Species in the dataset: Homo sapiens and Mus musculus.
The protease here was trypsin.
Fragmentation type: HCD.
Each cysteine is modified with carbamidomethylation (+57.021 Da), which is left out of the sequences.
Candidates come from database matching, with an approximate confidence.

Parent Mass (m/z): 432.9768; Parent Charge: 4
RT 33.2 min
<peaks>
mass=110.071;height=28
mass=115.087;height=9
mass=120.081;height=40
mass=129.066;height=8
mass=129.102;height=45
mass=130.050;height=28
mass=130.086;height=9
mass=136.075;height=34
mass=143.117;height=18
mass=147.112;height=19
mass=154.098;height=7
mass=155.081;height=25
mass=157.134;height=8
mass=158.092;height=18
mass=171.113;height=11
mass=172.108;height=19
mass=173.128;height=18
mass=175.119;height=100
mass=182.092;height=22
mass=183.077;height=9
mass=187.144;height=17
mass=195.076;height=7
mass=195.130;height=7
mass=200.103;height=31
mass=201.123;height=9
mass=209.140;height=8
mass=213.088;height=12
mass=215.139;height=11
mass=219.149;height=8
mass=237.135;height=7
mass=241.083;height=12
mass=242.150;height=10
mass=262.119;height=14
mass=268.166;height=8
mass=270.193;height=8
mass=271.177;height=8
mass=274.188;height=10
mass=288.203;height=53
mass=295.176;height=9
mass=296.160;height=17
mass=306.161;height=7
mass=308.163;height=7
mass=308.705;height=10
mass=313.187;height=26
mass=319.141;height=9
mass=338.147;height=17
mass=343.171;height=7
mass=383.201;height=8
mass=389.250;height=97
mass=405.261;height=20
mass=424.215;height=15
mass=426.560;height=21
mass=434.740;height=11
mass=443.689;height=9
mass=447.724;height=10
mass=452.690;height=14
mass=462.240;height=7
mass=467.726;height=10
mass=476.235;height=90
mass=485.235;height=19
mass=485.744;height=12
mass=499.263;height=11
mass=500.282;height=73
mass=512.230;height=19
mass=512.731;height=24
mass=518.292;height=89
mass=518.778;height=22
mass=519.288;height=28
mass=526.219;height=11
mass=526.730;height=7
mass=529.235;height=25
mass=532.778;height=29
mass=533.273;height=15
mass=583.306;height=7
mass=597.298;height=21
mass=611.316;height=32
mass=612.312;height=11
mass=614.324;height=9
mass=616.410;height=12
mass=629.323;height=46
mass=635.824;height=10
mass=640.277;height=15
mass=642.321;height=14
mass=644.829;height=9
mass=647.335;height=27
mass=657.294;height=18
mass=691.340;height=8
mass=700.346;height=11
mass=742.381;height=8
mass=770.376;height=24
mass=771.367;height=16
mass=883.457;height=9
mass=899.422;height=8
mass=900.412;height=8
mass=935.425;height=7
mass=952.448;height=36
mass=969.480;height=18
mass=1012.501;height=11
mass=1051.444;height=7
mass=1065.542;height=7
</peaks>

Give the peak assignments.
143.117 (internal GL-CO); 158.092 (y1-NH3); 171.113 (internal GL); 172.108 (a2); 175.119 (y1); 182.092 (b2-H2O); 183.077 (b2-NH3); 187.144 (internal TL-CO); 195.130 (y3^2); 200.103 (b2); 215.139 (internal TL); 242.150 (internal LQ); 270.193 (y2-H2O); 271.177 (y2-NH3); 288.203 (y2); 295.176 (b3-H2O); 296.160 (b3-NH3); 313.187 (b3); 343.171 (internal GER); 383.201 (b7-H2O^2); 389.250 (y3); 424.215 (b4-NH3); 447.724 (b8-H2O^2); 476.235 (b9-H2O^2); 500.282 (y4-H2O); 518.292 (y4); 532.778 (b10-H2O^2); 533.273 (b10-NH3^2); 597.298 (b11-H2O^2); 629.323 (y5-H2O); 635.824 (y11-H2O^2); 644.829 (y11^2); 647.335 (y5); 700.346 (y12-NH3^2); 952.448 (b9-NH3); 969.480 (b9)

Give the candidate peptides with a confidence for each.
QALQGEREGLEETLR
Confidence in the match: almost certain, 99%